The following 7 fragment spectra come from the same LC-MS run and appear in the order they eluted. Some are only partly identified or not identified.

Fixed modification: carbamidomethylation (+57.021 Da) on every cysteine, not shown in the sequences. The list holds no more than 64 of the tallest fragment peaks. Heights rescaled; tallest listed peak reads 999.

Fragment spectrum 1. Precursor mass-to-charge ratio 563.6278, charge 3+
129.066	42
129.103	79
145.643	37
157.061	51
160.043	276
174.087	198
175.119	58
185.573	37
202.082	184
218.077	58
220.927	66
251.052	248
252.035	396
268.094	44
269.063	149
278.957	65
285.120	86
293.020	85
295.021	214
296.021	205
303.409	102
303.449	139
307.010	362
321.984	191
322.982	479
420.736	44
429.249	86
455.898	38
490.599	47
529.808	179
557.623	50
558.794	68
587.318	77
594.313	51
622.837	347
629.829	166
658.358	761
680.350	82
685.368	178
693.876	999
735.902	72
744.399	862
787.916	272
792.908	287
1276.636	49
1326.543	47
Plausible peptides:
#1 NSTAAADEKSRRPASK - 0.90
Modified residues: none; Bonds covered: 7 of 15; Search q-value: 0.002
Peaks accounted for:
129.066	42	unknown
129.103	79	y1-H2O
145.643	37	unknown
157.061	51	unknown
160.043	276	unknown
174.087	198	a2
175.119	58	unknown
185.573	37	unknown
202.082	184	b2
218.077	58	unknown
220.927	66	unknown
251.052	248	unknown
252.035	396	unknown
268.094	44	unknown
269.063	149	unknown
278.957	65	unknown
285.120	86	b3-H2O
293.020	85	unknown
295.021	214	unknown
296.021	205	unknown
303.409	102	unknown
303.449	139	unknown
307.010	362	unknown
321.984	191	unknown
322.982	479	unknown
420.736	44	unknown
429.249	86	unknown
455.898	38	unknown
490.599	47	unknown
529.808	179	y9²⁺
557.623	50	prec-H2O³⁺
558.794	68	unknown
587.318	77	y10²⁺
594.313	51	unknown
622.837	347	y11²⁺
629.829	166	unknown
658.358	761	y12²⁺
680.350	82	unknown
685.368	178	y13-NH3²⁺
693.876	999	y13²⁺
735.902	72	unknown
744.399	862	y14²⁺
787.916	272	y15²⁺
792.908	287	unknown
1276.636	49	unknown
1326.543	47	unknown

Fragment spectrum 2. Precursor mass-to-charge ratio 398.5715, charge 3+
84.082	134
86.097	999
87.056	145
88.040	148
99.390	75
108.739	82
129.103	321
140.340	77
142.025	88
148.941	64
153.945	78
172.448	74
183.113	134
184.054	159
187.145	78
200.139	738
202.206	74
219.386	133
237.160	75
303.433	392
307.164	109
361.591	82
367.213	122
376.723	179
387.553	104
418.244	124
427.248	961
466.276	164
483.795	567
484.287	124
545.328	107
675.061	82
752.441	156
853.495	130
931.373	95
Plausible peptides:
#1 NLLTGTKYRK - 0.90
Modified residues: none; Bonds covered: 4 of 9; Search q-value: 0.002
Peaks accounted for:
84.082	134	imm K-NH3
86.097	999	imm L/I
87.056	145	a1
88.040	148	unknown
99.390	75	unknown
108.739	82	unknown
129.103	321	y1-H2O
140.340	77	unknown
142.025	88	unknown
148.941	64	unknown
153.945	78	unknown
172.448	74	unknown
183.113	134	unknown
184.054	159	unknown
187.145	78	unknown
200.139	738	a2
202.206	74	unknown
219.386	133	unknown
237.160	75	unknown
303.433	392	unknown
307.164	109	unknown
361.591	82	unknown
367.213	122	unknown
376.723	179	y6²⁺
387.553	104	unknown
418.244	124	y7-H2O²⁺
427.248	961	y7²⁺
466.276	164	y3
483.795	567	y8²⁺
484.287	124	unknown
545.328	107	unknown
675.061	82	unknown
752.441	156	y6
853.495	130	y7
931.373	95	unknown

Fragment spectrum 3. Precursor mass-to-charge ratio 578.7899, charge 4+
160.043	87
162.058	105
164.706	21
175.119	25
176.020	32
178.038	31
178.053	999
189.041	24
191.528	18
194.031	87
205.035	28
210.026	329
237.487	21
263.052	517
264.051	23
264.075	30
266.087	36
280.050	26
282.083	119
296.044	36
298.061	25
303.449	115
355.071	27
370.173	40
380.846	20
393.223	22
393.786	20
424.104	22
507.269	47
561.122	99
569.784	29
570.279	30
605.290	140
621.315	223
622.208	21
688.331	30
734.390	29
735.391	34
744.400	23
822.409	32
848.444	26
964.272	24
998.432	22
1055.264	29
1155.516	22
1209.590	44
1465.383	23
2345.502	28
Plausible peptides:
#1 SSNVKEHGEVAAPSANLNNAFR - 0.90
Modified residues: none; Bonds covered: 8 of 21; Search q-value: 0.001
Peaks accounted for:
160.043	87	unknown
162.058	105	unknown
164.706	21	unknown
175.119	25	y1
176.020	32	unknown
178.038	31	unknown
178.053	999	unknown
189.041	24	unknown
191.528	18	unknown
194.031	87	unknown
205.035	28	unknown
210.026	329	unknown
237.487	21	unknown
263.052	517	unknown
264.051	23	unknown
264.075	30	unknown
266.087	36	unknown
280.050	26	unknown
282.083	119	unknown
296.044	36	unknown
298.061	25	unknown
303.449	115	unknown
355.071	27	unknown
370.173	40	b4-H2O
380.846	20	unknown
393.223	22	y3
393.786	20	unknown
424.104	22	unknown
507.269	47	y4
561.122	99	unknown
569.784	29	b11²⁺
570.279	30	unknown
605.290	140	b12²⁺
621.315	223	y5
622.208	21	unknown
688.331	30	b14-H2O²⁺
734.390	29	y6
735.391	34	unknown
744.400	23	unknown
822.409	32	unknown
848.444	26	y7
964.272	24	unknown
998.432	22	unknown
1055.264	29	unknown
1155.516	22	unknown
1209.590	44	b12
1465.383	23	unknown
2345.502	28	unknown

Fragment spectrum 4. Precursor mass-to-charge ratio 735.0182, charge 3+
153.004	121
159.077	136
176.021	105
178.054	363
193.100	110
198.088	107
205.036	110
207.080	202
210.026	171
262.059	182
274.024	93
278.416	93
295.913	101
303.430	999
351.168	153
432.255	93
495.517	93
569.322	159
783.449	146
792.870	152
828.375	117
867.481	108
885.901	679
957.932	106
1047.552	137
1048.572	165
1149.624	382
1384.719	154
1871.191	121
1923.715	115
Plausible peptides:
#1 LKREPQDIMDDQDADILGM - 0.90
Modified residues: none; Bonds covered: 5 of 18; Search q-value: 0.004
Peaks accounted for:
153.004	121	unknown
159.077	136	unknown
176.021	105	unknown
178.054	363	unknown
193.100	110	unknown
198.088	107	unknown
205.036	110	unknown
207.080	202	y2
210.026	171	unknown
262.059	182	unknown
274.024	93	unknown
278.416	93	unknown
295.913	101	unknown
303.430	999	unknown
351.168	153	unknown
432.255	93	unknown
495.517	93	unknown
569.322	159	unknown
783.449	146	unknown
792.870	152	b13²⁺
828.375	117	b14²⁺
867.481	108	b7
885.901	679	b15²⁺
957.932	106	unknown
1047.552	137	unknown
1048.572	165	unknown
1149.624	382	unknown
1384.719	154	unknown
1871.191	121	unknown
1923.715	115	unknown

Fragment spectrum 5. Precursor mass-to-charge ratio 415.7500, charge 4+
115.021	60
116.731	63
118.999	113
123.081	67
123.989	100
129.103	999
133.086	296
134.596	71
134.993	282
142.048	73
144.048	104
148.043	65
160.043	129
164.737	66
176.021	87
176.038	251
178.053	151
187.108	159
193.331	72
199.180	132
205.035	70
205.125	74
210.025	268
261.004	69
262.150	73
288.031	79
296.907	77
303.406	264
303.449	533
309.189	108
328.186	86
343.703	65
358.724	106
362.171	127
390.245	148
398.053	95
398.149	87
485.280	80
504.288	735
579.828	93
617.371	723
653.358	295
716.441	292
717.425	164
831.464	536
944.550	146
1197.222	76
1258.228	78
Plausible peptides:
#1 IIKFDVLDVLNKSR - 0.99
Modified residues: none; Bonds covered: 9 of 13; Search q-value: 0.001
Peaks accounted for:
115.021	60	unknown
116.731	63	unknown
118.999	113	unknown
123.081	67	unknown
123.989	100	unknown
129.103	999	unknown
133.086	296	unknown
134.596	71	unknown
134.993	282	unknown
142.048	73	unknown
144.048	104	unknown
148.043	65	unknown
160.043	129	unknown
164.737	66	unknown
176.021	87	unknown
176.038	251	unknown
178.053	151	unknown
187.108	159	unknown
193.331	72	unknown
199.180	132	a2
205.035	70	unknown
205.125	74	unknown
210.025	268	unknown
261.004	69	unknown
262.150	73	y2
288.031	79	unknown
296.907	77	unknown
303.406	264	unknown
303.449	533	unknown
309.189	108	b5²⁺
328.186	86	int(DVL)
343.703	65	unknown
358.724	106	b6²⁺
362.171	127	int(FDV)
390.245	148	y3
398.053	95	unknown
398.149	87	unknown
485.280	80	unknown
504.288	735	y4
579.828	93	y10²⁺
617.371	723	b5
653.358	295	y11²⁺
716.441	292	b6
717.425	164	unknown
831.464	536	y7
944.550	146	b8
1197.222	76	unknown
1258.228	78	unknown

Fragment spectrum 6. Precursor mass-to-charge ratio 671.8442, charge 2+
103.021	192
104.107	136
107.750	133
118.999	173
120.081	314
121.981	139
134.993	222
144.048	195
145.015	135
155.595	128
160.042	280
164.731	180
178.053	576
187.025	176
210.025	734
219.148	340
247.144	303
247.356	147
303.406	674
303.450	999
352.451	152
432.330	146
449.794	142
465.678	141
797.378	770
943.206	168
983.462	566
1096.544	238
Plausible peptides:
#1 FVIWTESAFSR - 0.90
Modified residues: none; Bonds covered: 3 of 10; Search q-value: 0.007
Peaks accounted for:
103.021	192	unknown
104.107	136	unknown
107.750	133	unknown
118.999	173	unknown
120.081	314	imm F
121.981	139	unknown
134.993	222	unknown
144.048	195	unknown
145.015	135	unknown
155.595	128	unknown
160.042	280	unknown
164.731	180	unknown
178.053	576	unknown
187.025	176	unknown
210.025	734	unknown
219.148	340	a2
247.144	303	b2
247.356	147	unknown
303.406	674	unknown
303.450	999	unknown
352.451	152	unknown
432.330	146	unknown
449.794	142	unknown
465.678	141	unknown
797.378	770	y7
943.206	168	unknown
983.462	566	y8
1096.544	238	y9

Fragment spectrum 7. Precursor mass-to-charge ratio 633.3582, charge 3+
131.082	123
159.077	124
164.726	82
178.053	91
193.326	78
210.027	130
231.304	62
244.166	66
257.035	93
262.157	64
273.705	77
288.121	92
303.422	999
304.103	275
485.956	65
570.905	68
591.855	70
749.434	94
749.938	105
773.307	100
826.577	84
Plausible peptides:
#1 SAEISSVLEERILGVAPK - 0.60
Peaks accounted for:
131.082	123	a2
159.077	124	b2
164.726	82	unknown
178.053	91	unknown
193.326	78	unknown
210.027	130	unknown
231.304	62	unknown
244.166	66	y2
257.035	93	unknown
262.157	64	unknown
273.705	77	unknown
288.121	92	b3
303.422	999	unknown
304.103	275	unknown
485.956	65	unknown
570.905	68	unknown
591.855	70	unknown
749.434	94	y14²⁺
749.938	105	y14²⁺ iso1
773.307	100	unknown
826.577	84	unknown

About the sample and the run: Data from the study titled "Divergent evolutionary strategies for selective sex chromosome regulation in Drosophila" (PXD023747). organism=Drosophila virilis. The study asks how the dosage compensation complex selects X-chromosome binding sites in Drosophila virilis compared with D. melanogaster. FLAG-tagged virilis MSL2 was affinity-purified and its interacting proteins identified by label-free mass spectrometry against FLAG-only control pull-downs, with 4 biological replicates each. Experimental condition: treatment: FLAG-only control pull-down; extract: anti-FLAG affinity purification, on-bead tryptic digest. enzyme=trypsin. MS instrument: Q Exactive HF | fragmentation: HCD.